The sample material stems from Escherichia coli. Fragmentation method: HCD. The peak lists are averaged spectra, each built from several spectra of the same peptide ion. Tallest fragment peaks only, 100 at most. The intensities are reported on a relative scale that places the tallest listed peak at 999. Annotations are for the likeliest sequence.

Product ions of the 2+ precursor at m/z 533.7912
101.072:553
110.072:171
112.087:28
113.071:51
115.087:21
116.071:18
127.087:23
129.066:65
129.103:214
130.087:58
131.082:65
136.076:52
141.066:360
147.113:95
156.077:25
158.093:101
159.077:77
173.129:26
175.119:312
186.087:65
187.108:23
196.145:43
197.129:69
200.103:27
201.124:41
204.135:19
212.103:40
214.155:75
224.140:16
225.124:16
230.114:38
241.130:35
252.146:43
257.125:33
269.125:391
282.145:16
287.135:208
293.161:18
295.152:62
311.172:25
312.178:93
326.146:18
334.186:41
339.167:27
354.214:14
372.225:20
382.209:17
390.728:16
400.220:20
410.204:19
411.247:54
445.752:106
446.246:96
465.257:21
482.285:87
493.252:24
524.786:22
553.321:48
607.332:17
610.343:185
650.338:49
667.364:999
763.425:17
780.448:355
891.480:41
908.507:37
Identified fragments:
  175.12 y1 +R
  312.18 y2 +H
  411.25 y3 +V
  482.29 y4 +A
  553.32 y5 +A
  610.34 y6 +G
  667.36 y7 +G
  334.19 y7^2
  780.45 y8 +I
  390.73 y8^2
  908.51 y9 +Q
  159.08 b2 +GT
  287.14 b3 +Q
  400.22 b4 +I
  158.09 y1-NH3
  295.15 y2-NH3
  465.26 y4-NH3
  650.34 y7-NH3
  763.43 y8-NH3
  891.48 y9-NH3
  446.25 y9-NH3^2
  141.07 b2-H2O
  269.13 b3-H2O
  382.21 b4-H2O
  131.08 a2
  372.23 a4
  524.79 precursor-H2O^2
  129.07 int(GA)
  186.09 int(GGA)
  200.10 int(GAA)
  212.10 int(TQ-H2O)
  230.11 int(TQ)
  257.13 int(GGAA)
  101.07 immonium Q
  110.07 immonium H
  112.09 immonium R-NH3
Suggested sequence: GTQIGGAAVHR (prob. 99%)
Calculated mass: 1065.5679 Da; Share of listed intensity explained: 79%